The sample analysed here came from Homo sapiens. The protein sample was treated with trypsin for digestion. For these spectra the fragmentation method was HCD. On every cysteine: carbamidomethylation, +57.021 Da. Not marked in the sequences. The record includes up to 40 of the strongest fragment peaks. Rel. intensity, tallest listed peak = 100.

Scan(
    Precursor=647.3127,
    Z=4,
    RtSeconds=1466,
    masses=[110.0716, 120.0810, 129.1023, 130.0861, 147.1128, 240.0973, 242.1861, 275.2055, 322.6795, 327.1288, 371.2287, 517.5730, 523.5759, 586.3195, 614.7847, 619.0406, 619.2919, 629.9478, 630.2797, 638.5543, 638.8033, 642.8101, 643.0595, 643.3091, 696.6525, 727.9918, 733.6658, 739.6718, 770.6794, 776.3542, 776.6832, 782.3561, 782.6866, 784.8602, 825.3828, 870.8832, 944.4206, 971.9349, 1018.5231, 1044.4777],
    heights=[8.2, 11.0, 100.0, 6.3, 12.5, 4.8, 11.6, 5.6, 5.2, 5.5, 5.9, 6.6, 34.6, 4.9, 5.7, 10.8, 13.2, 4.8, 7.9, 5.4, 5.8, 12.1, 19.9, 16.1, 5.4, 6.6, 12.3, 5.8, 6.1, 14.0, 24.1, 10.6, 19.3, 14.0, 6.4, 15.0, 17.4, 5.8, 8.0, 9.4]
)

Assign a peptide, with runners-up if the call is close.
LKEQSIFGDHRDEEEETHMKK
P(correct): 0.99

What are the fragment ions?
129.10 y1-H2O, 523.58 y12+++, 643.06 prec-NH3++++, 782.69 y19+++ M+1, 944.42 y15++, 643.31 prec-NH3++++ M+1, 870.88 y14++, 784.86 y12++, 619.29 y20++++ M+1, 147.11 y1, 642.81 prec-H2O++++, 242.19 b2, 120.08 immonium F, 619.04 y20++++, 782.36 y19+++, 1044.48 y17++, 110.07 immonium H, 1018.52 b9, 630.28 y15+++ M+1, 130.09 y1-NH3, 371.23 b3, 971.93 b16++, 275.21 y2, 696.65 y17+++, 322.68 y5++, 586.32 b5, 629.95 y15+++